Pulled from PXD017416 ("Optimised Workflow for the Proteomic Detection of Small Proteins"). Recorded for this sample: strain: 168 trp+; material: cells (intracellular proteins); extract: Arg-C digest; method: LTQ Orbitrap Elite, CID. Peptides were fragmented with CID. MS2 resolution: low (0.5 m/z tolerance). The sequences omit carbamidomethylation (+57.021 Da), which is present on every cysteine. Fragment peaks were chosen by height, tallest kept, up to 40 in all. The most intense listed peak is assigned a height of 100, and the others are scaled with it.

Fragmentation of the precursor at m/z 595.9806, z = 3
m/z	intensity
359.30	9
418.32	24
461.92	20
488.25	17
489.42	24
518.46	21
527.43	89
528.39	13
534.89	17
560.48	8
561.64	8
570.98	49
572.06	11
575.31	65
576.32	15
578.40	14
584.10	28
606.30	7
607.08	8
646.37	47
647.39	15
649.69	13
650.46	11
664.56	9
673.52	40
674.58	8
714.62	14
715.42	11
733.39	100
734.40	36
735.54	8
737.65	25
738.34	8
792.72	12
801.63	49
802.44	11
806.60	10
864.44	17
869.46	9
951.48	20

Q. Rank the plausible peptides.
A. ALKKHAGESMSASEIAR
Conf.: secure, 99%

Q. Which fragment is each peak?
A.
359.30 y3
488.25 y4
575.31 y5
646.37 y6
733.39 y7
864.44 y8
951.48 y9
673.52 y13++
737.65 y14++
801.63 y15++
534.89 y15+++
578.40 b5
418.32 b8++
461.92 b9++
527.43 b10++
570.98 b11++
606.30 b12++
714.62 b14++
806.60 b16++
518.46 b10-H2O++
576.32 y5 M+1
647.39 y6 M+1
734.40 y7 M+1

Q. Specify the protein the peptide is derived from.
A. ATP-dependent protease subunit ClpQ (clpQ, P39070), residues 142 to 158.

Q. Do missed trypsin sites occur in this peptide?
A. Yes: after K3 and K4 (2 in all).

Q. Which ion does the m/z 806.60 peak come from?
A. m/z 806.60: b16++, the first 16 residues (ALKKHAGESMSASEIA), charge 2+.